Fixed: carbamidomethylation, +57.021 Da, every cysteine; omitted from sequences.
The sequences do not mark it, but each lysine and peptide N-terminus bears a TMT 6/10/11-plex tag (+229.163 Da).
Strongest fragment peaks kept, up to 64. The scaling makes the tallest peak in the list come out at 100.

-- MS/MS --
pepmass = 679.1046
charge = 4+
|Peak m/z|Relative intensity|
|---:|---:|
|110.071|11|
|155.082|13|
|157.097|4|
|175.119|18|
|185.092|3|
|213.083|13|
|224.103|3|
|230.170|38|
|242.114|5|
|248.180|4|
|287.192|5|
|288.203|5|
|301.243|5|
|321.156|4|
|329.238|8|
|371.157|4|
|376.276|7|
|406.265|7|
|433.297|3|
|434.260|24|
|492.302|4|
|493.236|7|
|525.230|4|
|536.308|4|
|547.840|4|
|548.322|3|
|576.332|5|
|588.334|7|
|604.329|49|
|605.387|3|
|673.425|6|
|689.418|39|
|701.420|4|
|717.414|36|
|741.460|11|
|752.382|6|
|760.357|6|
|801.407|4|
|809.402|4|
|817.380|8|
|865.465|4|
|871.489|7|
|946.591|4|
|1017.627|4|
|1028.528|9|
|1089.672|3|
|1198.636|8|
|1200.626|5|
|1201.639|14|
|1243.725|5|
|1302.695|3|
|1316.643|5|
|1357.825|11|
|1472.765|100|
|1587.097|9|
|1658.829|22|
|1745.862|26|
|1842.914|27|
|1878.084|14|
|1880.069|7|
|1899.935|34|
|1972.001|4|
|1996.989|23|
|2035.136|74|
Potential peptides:
#1 GFP(ox)GLPGPSGEP(ox)GKQGPSGASGER: 0.70
Fragment annotation: int. PG at 155.082, int. PS-28 at 157.097, y1 at 175.119, int. PS at 185.092, int. GPS-18 at 224.103, intact tag at 230.170, int. GPS at 242.114, b1 at 287.192, int. PSGE at 371.157, a2 at 406.265, b2 at 434.260, int. PGPSGE at 525.230, a4 at 576.332, b4 at 604.329, a5 at 689.418, b5 at 717.414, y8 at 760.357, y14^2+ at 801.407, y9 at 817.380, b7 at 871.489, y11 at 1302.695, y13 at 1472.765, y15 at 1658.829, y16 at 1745.862, y17 at 1842.914, y18 at 1899.935, y19 at 1996.989

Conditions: Sample species: Homo sapiens. Sample details: material: esophageal biopsy; multiplexed: Barrett's esophagus, paired adjacent normal and non-Barrett's control biopsies. Enzymatic digestion was performed using trypsin. The instrument in this experiment was Q Exactive HF-X. Where isotope peaks gave a fragment's charge, it was converted to its singly charged m/z.